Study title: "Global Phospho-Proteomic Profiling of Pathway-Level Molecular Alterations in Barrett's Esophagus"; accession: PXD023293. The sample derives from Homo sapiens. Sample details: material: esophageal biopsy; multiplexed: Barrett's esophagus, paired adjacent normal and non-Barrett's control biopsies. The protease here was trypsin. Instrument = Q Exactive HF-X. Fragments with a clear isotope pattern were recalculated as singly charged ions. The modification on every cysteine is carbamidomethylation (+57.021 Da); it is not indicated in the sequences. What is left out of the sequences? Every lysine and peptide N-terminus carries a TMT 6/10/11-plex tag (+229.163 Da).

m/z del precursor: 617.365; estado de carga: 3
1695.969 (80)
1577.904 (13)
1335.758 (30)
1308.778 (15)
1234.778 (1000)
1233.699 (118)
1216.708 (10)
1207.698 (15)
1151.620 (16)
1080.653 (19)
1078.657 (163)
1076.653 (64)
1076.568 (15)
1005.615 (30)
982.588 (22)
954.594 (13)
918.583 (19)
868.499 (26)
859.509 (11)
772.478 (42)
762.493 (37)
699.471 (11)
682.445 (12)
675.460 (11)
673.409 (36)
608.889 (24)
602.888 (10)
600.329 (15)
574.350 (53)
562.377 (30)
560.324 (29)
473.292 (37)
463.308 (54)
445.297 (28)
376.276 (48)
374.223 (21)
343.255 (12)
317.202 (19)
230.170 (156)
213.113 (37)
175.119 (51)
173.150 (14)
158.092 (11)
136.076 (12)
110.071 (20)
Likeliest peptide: VTLRPGEPQQLQVR
Reliability: probable, 90%
Mods: only the fixed ones | Intensity explained: 15% | Cleavages seen: 5 of 13 | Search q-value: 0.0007 | Source protein: Integrin beta-7 (ITGB7, P26010) | Residues: 130-143 | Protein's organism: Homo sapiens
Peak assignments:
- 230.170: tag ion
- 175.119: y(1)+
- 1335.758: b(10)+
- 868.499: y(7)+
- 982.588: b(7)+
- 1151.620: y(10)+
- 1207.698: b(9)+
- 954.594: a(7)+
- 682.445: b(4)-NH3+
- 158.092: y(1)-NH3+
- 699.471: b(4)+